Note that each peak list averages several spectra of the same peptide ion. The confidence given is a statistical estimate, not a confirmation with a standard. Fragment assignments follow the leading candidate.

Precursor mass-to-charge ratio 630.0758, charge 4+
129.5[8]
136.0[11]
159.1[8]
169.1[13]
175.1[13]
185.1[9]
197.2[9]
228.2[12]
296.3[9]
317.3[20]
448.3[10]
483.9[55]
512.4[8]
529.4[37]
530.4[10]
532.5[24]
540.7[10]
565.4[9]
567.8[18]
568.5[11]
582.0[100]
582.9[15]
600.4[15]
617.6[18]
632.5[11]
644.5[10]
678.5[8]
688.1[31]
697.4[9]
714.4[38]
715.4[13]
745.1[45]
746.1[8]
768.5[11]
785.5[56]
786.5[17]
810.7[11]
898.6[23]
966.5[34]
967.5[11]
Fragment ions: 175.1 = y1, 317.3 = y3, 529.4 = y5, 600.4 = y6, 714.4 = y7, 785.5 = y8, 898.6 = y9, 565.4 = b5, 448.3 = b8++, 966.5 = b9, 483.9 = b9++, 532.5 = b10++, 582.0 = b11++, 688.1 = b13++, 745.1 = b14++, 810.7 = b15++, 540.7 = b15+++, 228.2 = y2-H2O, 197.2 = b2-NH3, 296.3 = b3-NH3, 678.5 = b6 or y13++, 697.4 = y7-NH3 or y20+++, 530.4 = y5 isotope, 715.4 = y7 isotope, 786.5 = y8 isotope, 967.5 = b9 isotope
Candidate: RGVDHLC[Carbamidomethyl]GAPVVLNMLANAPDAAR [very strong]
Modifications: carbamidomethylation on C7 | Molecular formula: C106H177N35O32S2 | Calculated mass: 2516.2740 Da | Cleavages seen: 14 of 23

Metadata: Sample: Zea mays. Dissociation method: HCD. The fragment scans are low resolution (about ±0.5 m/z).